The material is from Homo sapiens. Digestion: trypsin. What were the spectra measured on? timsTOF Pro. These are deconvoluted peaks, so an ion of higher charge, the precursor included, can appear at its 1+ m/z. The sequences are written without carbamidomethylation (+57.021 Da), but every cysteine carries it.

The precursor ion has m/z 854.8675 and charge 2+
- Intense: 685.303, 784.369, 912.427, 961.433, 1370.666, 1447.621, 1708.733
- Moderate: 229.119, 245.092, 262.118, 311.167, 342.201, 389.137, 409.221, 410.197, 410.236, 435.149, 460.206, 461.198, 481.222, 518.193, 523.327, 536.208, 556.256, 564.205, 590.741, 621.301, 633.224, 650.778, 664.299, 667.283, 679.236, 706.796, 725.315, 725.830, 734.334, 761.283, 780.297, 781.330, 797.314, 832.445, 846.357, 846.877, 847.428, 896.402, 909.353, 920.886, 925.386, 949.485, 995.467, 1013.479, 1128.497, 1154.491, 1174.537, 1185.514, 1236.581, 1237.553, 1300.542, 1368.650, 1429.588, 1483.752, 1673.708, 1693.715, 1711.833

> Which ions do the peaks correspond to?
409.221: y3 +SFR, 556.256: y4 +M(ox), 685.303: y5 +E, 784.369: y6 +V, 912.427: y7 +Q, 1013.479: y8 +T, 1128.497: y9 +D, 1185.514: y10 +G, 1300.542: y11 +N(deam), 650.778: y11²⁺, 1447.621: y12 +F, 781.330: y13²⁺ +N, 262.118: b2 +FN, 797.314: b7, 925.386: b8 +Q, 621.301: y5-CH4SO, 667.283: y5-H2O, 995.467: y8-H2O, 1429.588: y12-H2O, 245.092: b2-NH3, 564.205: b5-NH3, 679.236: b6-NH3, 780.297: b7-NH3, 846.357: p-NH3²⁺, 1708.733: p, 229.119: int(VE), 435.149: int(FN(deam)GD)

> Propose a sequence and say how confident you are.
1. FNFN(deam)GDTQVEM(ox)SFR [99%]

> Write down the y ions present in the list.
y3, y4, y5, y6, y7, y8, y9, y10, y11, y12 and y13.

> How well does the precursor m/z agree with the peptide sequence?
+0.3 ppm, based on a calculated m/z of 854.8672.

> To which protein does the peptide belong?
Sorbin and SH3 domain-containing protein 1 (SORBS1, Q9BX66), residues 876 to 889.

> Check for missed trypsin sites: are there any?
None present.